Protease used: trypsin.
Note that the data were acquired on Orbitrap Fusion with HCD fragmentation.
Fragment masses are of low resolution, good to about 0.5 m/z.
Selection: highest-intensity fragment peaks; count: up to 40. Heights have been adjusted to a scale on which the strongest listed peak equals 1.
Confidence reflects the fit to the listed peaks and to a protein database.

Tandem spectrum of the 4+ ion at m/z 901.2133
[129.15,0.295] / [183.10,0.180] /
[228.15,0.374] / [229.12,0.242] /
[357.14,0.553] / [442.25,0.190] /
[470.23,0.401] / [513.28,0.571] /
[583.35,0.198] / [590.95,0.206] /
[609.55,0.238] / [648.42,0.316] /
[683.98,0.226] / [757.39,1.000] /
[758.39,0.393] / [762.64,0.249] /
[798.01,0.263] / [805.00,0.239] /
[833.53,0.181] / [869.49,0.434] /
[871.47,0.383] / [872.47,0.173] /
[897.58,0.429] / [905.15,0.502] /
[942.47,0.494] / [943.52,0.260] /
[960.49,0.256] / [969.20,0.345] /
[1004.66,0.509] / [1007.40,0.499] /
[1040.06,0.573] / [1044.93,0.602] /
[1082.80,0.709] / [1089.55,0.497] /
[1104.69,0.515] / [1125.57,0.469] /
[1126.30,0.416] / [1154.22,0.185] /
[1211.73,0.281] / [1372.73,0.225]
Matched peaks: 513.28 y(5); 757.39 y(7); 871.47 y(8); 942.47 y(9); 1089.55 y(10); 609.55 y(11)^2; 805.00 y(14)^2; 869.49 y(15)^2; 905.15 y(16)^2; 969.20 y(17)^2; 1004.66 y(18)^2; 1040.06 y(19)^2; 1104.69 y(20)^2; 1154.22 y(21)^2; 1211.73 y(22)^2; 1372.73 y(25)^2; 1007.40 y(27)^3; 1044.93 y(28)^3; 1082.80 y(29)^3; 1125.57 y(30)^3; 129.15 b(2); 228.15 b(3); 357.14 b(4); 470.23 b(5); 583.35 b(6); 590.95 b(11)^2; 648.42 b(12)^2; 762.64 b(14)^2; 798.01 b(15)^2; 833.53 b(16)^2; 897.58 b(17)^2; 442.25 a(5); 960.49 y(17)-NH3^2 or y(17)-H2O^2; 758.39 y(7) M+1; 872.47 y(8) M+1; 943.52 y(9) M+1
Top candidate: GAVEIIFKGHQDVEAAQAEYVEKFANPFPAAVR, probability 0.99
Mods: none | Theoretical neutral mass: 3600.8365 Da | Error: -3.4 ppm | Share of listed intensity explained: 93% | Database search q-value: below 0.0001 | Protein's organism: Mus musculus | Precursor neutral mass: 3600.824 Da | Residues the ladder does not order: G1-A2, F7-K8, G9-Q11, Y20-E22, P27-F28, P29-R33